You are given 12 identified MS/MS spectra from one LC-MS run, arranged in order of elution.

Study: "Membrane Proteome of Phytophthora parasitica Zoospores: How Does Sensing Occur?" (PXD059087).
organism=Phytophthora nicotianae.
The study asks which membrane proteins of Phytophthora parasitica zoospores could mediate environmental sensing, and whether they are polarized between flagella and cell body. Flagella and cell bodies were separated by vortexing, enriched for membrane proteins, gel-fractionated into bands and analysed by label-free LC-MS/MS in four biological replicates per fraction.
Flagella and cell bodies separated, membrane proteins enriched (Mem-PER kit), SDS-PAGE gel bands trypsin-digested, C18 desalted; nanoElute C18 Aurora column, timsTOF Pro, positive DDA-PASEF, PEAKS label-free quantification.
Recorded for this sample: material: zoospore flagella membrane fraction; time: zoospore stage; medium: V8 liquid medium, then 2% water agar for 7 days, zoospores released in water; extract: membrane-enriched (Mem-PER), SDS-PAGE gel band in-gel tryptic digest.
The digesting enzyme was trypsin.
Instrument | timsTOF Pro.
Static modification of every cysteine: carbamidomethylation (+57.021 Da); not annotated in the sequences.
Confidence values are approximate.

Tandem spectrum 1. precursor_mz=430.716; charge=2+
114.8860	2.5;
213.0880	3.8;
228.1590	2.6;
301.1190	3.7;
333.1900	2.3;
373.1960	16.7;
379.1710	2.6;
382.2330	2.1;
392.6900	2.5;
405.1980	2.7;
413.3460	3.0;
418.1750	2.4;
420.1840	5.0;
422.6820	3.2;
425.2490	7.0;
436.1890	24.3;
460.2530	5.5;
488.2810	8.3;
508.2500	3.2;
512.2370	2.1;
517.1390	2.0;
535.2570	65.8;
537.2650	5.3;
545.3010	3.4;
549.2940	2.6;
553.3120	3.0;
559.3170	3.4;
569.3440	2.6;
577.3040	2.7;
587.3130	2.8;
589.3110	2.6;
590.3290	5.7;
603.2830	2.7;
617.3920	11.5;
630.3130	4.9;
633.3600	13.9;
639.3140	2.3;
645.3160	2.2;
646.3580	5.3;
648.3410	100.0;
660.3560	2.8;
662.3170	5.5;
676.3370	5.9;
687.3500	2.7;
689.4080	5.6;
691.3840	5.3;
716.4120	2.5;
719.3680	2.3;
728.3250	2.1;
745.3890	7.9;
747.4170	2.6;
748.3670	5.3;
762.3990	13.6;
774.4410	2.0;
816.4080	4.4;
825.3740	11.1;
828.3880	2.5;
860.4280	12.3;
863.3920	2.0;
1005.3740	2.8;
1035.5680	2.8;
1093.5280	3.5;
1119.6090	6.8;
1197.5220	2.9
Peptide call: DPLVCEK (highly likely, 90%)
Calculated mass: 859.4110 Da | Bonds covered: 4 of 6
Marked peaks:
b2: 213.09
y3-H2O: 418.18
y3: 436.19
y4: 535.26
y5: 648.34
y6: 745.39
precursor: 860.43

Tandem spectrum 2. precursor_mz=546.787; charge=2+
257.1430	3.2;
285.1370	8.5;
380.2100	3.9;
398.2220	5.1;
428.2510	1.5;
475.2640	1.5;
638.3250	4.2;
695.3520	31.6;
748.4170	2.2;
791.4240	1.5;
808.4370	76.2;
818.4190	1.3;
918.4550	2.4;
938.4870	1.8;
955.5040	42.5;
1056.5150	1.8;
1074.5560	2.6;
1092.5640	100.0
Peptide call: HFIGYSNVR (almost certain, 99%)
Calculated mass: 1091.5512 Da | Bonds covered: 6 of 8
Marked peaks:
a2: 257.14
b2: 285.14
b3-H2O: 380.21
b3: 398.22
y4: 475.26
y5: 638.33
y6: 695.35
y7: 808.44
b8: 918.46
y8-NH3: 938.49
y8: 955.50
precursor: 1092.56

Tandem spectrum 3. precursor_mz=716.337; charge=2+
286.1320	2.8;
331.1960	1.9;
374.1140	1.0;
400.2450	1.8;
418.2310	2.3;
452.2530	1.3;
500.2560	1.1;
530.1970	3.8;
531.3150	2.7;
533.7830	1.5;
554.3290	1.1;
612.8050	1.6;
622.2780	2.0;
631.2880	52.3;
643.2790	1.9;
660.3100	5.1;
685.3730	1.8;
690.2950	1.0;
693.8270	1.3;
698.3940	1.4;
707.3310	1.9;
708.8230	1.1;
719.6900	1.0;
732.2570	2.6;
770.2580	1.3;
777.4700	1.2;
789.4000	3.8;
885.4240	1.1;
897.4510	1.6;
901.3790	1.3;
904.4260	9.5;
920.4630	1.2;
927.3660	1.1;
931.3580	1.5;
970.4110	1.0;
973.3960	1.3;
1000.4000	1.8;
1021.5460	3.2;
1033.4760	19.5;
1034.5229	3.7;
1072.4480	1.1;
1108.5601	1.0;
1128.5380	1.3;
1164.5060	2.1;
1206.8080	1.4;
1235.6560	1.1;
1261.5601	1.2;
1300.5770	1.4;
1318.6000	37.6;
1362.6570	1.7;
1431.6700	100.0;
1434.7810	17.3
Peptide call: IGPMEDEELSSPK (almost certain, 99%)
Calculated mass: 1430.6599 Da | Bonds covered: 9 of 12
Marked peaks:
y3: 331.20
y4: 418.23
y5: 531.32
y11-H2O++: 622.28
y11++: 631.29
b6: 643.28
precursor-H2O++: 707.33
y7: 789.40
y8: 904.43
y9: 1033.48
y10: 1164.51
y11: 1261.56
y12-H2O: 1300.58
y12: 1318.60
precursor: 1431.67

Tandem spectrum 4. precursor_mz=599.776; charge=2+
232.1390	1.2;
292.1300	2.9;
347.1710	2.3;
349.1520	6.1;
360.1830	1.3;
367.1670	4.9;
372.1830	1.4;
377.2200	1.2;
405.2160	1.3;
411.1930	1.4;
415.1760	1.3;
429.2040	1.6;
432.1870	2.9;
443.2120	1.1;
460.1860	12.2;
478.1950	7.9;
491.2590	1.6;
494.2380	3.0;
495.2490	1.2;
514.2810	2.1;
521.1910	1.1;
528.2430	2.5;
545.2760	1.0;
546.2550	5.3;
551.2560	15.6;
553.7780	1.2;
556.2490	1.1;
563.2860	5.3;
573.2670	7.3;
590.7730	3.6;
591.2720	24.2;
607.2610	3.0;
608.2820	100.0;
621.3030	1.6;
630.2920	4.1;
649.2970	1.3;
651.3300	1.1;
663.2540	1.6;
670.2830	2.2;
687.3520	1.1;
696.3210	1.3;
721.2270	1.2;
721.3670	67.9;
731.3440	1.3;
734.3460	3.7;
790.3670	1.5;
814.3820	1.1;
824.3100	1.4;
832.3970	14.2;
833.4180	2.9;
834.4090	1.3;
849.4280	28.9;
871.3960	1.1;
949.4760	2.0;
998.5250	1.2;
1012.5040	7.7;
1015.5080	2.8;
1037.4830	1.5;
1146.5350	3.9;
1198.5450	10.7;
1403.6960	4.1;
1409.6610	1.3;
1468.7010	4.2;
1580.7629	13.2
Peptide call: EGYQLGGFDGR (almost certain, 99%)
Calculated mass: 1197.5415 Da | Bonds covered: 8 of 10
Marked peaks:
y2: 232.14
YQ internal: 292.13
y3: 347.17
GYQ internal: 349.15
YQL internal: 405.22
b4-H2O: 460.19
b4: 478.20
y4: 494.24
y5: 551.26
a5: 563.29
b5-H2O: 573.27
precursor-H2O++: 590.77
b5: 591.27
y6: 608.28
b6-H2O: 630.29
y7: 721.37
y8-NH3: 832.40
y8: 849.43
y9: 1012.50

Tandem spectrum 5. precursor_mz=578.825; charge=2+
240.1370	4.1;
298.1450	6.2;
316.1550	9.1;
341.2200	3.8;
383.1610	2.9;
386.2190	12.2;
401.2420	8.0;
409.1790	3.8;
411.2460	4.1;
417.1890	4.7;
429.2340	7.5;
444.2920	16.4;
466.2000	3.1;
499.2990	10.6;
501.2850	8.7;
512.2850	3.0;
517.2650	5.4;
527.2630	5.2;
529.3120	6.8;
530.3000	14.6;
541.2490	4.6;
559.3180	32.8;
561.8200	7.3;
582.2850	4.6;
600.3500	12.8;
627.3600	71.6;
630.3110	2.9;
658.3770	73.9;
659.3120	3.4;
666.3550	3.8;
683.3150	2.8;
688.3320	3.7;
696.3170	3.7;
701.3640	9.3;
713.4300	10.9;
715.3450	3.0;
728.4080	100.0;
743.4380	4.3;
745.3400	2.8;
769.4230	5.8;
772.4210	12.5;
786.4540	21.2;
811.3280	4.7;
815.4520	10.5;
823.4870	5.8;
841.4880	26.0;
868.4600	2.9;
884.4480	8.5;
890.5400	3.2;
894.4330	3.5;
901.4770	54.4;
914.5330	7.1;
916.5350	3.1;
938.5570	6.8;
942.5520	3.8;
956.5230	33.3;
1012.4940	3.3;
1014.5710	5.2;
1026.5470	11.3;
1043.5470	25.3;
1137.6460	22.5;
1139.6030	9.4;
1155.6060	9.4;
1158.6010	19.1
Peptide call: LSDLTGALPNR (almost certain, 99%)
Calculated mass: 1155.6248 Da | Bonds covered: 7 of 10
Marked peaks:
b3-H2O: 298.15
b3: 316.16
y3: 386.22
a4: 401.24
b4: 429.23
y4: 499.30
y6: 627.36
y7: 728.41
y8-H2O: 823.49
y8: 841.49
y9: 956.52
y10: 1043.55
Probably mixed in: GSIDQVDGIVR (2+), giving y4 444.29, y5 559.32, y7 786.45, y8 901.48

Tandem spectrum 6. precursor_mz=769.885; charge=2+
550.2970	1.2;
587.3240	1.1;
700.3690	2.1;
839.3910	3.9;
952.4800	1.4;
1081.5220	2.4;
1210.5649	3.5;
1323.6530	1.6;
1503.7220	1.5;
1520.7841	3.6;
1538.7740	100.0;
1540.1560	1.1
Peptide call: SKLEELSSDLFDR (highly likely, 90%)
Calculated mass: 1537.7624 Da | Bonds covered: 6 of 12
Marked peaks:
y4: 550.30
y7: 839.39
y8: 952.48
y9: 1081.52
y10: 1210.56
y11: 1323.65
precursor: 1538.77

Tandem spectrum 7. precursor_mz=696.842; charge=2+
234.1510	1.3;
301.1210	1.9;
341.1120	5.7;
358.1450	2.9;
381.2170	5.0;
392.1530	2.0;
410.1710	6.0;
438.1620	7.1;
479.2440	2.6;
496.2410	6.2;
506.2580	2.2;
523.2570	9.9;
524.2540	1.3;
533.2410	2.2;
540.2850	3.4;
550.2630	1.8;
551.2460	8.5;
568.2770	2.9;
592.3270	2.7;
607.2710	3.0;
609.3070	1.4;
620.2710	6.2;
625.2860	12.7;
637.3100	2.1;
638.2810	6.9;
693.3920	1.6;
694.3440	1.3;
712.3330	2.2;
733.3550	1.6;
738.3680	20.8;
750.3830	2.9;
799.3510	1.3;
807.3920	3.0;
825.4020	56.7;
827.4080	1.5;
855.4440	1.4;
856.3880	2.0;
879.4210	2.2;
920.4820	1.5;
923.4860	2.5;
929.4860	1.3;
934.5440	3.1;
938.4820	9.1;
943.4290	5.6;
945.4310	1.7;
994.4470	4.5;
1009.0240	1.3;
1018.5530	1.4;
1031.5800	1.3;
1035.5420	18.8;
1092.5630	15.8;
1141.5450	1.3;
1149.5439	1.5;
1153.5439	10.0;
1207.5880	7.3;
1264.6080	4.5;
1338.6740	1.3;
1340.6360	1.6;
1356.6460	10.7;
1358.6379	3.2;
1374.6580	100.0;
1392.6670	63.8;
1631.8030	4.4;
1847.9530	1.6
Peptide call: QGDGPLSLEDFSK (almost certain, 99%)
Calculated mass: 1391.6569 Da | Bonds covered: 10 of 12
Marked peaks:
b4-NH3: 341.11
y3: 381.22
b5-NH3: 438.16
y4: 496.24
b6-H2O: 550.26
b6-NH3: 551.25
b6: 568.28
y5-H2O: 607.27
y5: 625.29
b7-NH3: 638.28
y6: 738.37
b8-H2O: 750.38
y7-H2O: 807.39
y7: 825.40
b9-H2O: 879.42
y8-H2O: 920.48
y8: 938.48
b10-H2O: 994.45
y9: 1035.54
y10: 1092.56
y11: 1207.59
y12: 1264.61
precursor: 1392.67
Probably mixed in: AGLTLLEHVPISGSTM[+15.9949]TSTR (3+), giving y6 712.33, y8 856.39, b9 934.54, y15 1631.80

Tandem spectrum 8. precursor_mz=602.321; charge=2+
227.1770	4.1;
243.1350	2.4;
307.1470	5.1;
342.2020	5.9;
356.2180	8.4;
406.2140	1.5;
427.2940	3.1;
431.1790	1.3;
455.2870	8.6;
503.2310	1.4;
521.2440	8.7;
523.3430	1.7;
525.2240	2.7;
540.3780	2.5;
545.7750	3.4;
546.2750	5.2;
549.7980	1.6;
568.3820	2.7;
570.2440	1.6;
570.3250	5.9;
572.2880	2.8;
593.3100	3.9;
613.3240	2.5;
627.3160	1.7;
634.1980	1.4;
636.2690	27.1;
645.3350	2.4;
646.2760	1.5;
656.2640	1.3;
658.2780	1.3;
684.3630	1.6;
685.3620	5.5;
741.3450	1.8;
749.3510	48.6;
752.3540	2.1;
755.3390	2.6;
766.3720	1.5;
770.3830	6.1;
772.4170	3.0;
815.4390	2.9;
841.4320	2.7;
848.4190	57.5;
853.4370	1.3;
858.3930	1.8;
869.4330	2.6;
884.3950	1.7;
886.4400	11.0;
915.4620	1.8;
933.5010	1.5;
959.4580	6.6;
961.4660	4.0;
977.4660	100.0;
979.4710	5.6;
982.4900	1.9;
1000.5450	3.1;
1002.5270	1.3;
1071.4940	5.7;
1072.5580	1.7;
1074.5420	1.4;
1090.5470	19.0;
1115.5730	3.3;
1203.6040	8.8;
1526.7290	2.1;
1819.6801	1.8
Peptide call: ILEVLDDVCK (almost certain, 99%)
Calculated mass: 1202.6217 Da | Bonds covered: 8 of 9
Marked peaks:
b2: 227.18
LE internal: 243.14
y2: 307.15
LEV internal: 342.20
b3: 356.22
y3: 406.21
a4: 427.29
b4: 455.29
y4-H2O: 503.23
y4: 521.24
y9++: 545.78
precursor-H2O++: 593.31
y5: 636.27
y6: 749.35
y7: 848.42
y8-H2O: 959.46
y8: 977.47
y9: 1090.55

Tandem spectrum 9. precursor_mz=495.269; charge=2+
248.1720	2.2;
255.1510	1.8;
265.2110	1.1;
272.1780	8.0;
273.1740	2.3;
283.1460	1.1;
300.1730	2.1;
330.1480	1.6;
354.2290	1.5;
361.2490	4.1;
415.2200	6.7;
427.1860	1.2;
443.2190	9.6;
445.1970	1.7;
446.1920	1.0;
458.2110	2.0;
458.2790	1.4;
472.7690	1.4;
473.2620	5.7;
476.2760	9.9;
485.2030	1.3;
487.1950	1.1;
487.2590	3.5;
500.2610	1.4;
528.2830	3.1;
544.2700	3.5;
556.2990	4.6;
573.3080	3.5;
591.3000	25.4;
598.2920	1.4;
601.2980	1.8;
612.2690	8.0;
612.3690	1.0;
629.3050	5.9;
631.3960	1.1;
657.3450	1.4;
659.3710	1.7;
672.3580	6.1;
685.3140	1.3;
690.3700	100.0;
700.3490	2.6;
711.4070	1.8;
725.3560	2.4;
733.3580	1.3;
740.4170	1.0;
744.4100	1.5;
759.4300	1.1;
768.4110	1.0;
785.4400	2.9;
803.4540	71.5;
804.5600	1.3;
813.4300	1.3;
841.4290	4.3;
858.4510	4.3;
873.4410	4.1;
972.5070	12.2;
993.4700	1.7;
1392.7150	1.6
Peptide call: WLVDDLTK (almost certain, 99%)
Calculated mass: 988.5229 Da | Bonds covered: 5 of 7
Marked peaks:
a2: 272.18
b2: 300.17
y3: 361.25
LVDD internal: 443.22
DDLT internal: 445.20
y4: 476.28
y5: 591.30
b5: 629.31
y6-H2O: 672.36
y6: 690.37
y7-H2O: 785.44
y7: 803.45

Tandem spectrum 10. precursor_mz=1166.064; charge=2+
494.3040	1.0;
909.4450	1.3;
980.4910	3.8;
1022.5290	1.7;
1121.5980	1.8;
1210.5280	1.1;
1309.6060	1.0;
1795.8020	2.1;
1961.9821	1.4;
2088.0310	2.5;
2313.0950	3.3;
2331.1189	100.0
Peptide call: DQQPQAQLLVDNDDEGATFVK (highly likely, 90%)
Calculated mass: 2330.1026 Da | Bonds covered: 6 of 20
Marked peaks:
y4: 494.30
b8: 909.45
y18++: 980.49
b9: 1022.53
b10: 1121.60
y11: 1210.53
y12: 1309.61
y19: 2088.03
precursor: 2331.12

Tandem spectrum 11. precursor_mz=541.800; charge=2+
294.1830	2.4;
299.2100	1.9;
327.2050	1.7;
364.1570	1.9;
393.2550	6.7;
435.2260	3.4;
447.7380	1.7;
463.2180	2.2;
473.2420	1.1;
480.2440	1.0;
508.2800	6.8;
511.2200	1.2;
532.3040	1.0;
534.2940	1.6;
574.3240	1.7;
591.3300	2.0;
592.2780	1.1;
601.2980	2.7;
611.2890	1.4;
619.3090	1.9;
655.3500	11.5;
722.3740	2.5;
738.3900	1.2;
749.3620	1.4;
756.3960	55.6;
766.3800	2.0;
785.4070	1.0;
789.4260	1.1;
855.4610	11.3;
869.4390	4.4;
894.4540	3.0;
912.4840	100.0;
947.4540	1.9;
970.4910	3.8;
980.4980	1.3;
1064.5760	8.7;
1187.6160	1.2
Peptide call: GIGVTFDVFK (almost certain, 99%)
Calculated mass: 1081.5808 Da | Bonds covered: 7 of 9
Marked peaks:
y2: 294.18
a4: 299.21
b4: 327.21
y3: 393.26
y8-H2O++: 447.74
y4: 508.28
y5: 655.35
y6-H2O: 738.39
y6: 756.40
b8: 789.43
y7: 855.46
y8: 912.48

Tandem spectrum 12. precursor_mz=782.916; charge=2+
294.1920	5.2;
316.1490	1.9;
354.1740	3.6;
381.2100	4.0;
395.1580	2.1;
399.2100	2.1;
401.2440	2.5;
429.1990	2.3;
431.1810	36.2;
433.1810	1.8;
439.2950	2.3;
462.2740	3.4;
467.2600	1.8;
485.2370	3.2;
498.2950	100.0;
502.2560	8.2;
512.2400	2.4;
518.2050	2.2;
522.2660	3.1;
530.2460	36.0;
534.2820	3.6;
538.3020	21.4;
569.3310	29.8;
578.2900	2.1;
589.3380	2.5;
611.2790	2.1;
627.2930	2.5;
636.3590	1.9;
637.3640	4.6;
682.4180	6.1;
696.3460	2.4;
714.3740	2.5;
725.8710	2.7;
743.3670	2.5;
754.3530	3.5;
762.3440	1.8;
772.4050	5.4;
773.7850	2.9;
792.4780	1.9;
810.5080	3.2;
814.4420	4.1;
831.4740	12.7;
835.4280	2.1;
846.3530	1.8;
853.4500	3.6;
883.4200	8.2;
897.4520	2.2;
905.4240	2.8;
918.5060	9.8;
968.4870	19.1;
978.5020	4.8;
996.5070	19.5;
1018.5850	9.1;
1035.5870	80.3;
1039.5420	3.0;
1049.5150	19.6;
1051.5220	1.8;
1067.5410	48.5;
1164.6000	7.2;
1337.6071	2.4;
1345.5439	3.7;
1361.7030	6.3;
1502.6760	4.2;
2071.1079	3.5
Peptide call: TDVDVPQQLAPPVSV (almost certain, 99%)
Calculated mass: 1563.8144 Da | Bonds covered: 8 of 14
Marked peaks:
b3: 316.15
y4: 401.24
DVDV internal: 429.20
b4: 431.18
PQQL internal: 467.26
y5: 498.30
a5: 502.26
b5-H2O: 512.24
b5: 530.25
PQQLA internal: 538.30
y6: 569.33
b6: 627.29
y7: 682.42
b8: 883.42
b9-H2O: 978.50
b9: 996.51
y10: 1035.59
a10: 1039.54
b10-H2O: 1049.52
b10: 1067.54
b11: 1164.60